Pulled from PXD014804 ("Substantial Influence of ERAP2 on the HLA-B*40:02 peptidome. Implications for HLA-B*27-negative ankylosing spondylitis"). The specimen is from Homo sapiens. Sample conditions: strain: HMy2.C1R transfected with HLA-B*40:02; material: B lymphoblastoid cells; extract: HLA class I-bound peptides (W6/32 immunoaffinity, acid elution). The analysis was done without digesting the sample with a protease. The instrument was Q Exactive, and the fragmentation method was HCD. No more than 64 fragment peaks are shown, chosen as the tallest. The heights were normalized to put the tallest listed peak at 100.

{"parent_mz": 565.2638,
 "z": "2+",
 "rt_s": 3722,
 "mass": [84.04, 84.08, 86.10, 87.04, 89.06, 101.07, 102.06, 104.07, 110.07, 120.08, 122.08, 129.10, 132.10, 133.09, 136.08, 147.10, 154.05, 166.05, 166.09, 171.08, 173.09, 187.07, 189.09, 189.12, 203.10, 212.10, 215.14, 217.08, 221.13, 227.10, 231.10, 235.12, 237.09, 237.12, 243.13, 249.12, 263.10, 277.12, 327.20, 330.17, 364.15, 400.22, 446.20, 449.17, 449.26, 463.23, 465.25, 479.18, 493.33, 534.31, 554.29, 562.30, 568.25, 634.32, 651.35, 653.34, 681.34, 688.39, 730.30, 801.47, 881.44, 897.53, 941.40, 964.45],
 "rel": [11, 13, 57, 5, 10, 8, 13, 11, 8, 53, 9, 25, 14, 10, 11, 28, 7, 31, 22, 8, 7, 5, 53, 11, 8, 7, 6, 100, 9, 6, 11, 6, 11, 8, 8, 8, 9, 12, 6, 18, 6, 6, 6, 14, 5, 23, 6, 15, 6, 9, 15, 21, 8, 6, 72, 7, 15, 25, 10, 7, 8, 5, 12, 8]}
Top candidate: SEFDPPGPNVA - 0.99
Chemical formula: C50H72N12O18
Calculated mass: 1128.5088 Da
Precursor error: +3.8 ppm
Explained intensity: 44%
From protein: Eukaryotic translation initiation factor 3 subunit G (EIF3G, O75821)
Location: 108-118
Taxon: Homo sapiens
Precursor neutral mass: 1128.513 Da
Residues the ladder does not order: S1-E2, P6-G7, P8-N9, V10-A11
Fragment annotation: imm E-H2O = 84.04; imm E = 102.06; imm F = 120.08; a2 = 189.09; y2 = 189.12; b2 = 217.08; b3 = 364.15; y4 = 400.22; internal PPGPN = 463.23; internal PGPNV = 465.25; b4 = 479.18; y6 = 554.29; internal PPGPNV = 562.30; y7-NH3 = 634.32; y7 = 651.35; b7 = 730.30; b9 = 941.40